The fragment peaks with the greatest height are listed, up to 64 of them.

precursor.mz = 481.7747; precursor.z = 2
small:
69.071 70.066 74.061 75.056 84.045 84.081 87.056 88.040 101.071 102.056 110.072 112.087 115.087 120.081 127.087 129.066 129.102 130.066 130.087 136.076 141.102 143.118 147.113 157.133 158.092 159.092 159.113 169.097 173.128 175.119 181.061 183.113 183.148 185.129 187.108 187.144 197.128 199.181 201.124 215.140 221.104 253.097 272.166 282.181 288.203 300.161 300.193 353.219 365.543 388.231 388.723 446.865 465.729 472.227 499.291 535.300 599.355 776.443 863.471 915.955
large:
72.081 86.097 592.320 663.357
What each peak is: 72.081 -> imm(V), 86.097 -> imm(L/I), 101.071 -> internal-AG-CO, 112.087 -> imm(R-NH3), 120.081 -> imm(F), 129.066 -> internal-AG, 157.133 -> internal-LA-CO, 158.092 -> y1-NH3, 159.113 -> a2, 169.097 -> b2-H2O, 173.128 -> internal-SL-CO, 175.119 -> y1, 183.113 -> internal-SL-H2O, 185.129 -> internal-LA, 187.108 -> b2, 201.124 -> internal-SL, 282.181 -> b3-H2O, 300.193 -> b3, 353.219 -> b4-H2O, 388.231 -> y4, 388.723 -> y8^2+, 535.300 -> y5, 592.320 -> y6, 663.357 -> y7, 776.443 -> y8, 863.471 -> y9
Best match: VSLAGFAAAR
Chance of being right: 99%
Alternative assignments: n/a
PTMs: none; Formula: C43H71N13O12; Precursor error: +0.3 ppm; Intensity explained: 72%; Measured neutral mass: 961.535 Da; Order not fixed by the main ion series: none

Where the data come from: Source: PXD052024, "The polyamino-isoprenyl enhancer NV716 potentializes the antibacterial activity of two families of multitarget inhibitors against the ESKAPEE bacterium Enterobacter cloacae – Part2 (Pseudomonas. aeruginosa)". Species sampled: Pseudomonas aeruginosa BWHPSA046. Experimental condition: strain: PAO1; material: total cell lysate; extract: streptavidin enrichment of desthiobiotin-clicked proteins. The protein sample was treated with trypsin for digestion. Instrument used: Q Exactive Plus. Where isotope peaks gave a fragment's charge, it was converted to its singly charged m/z.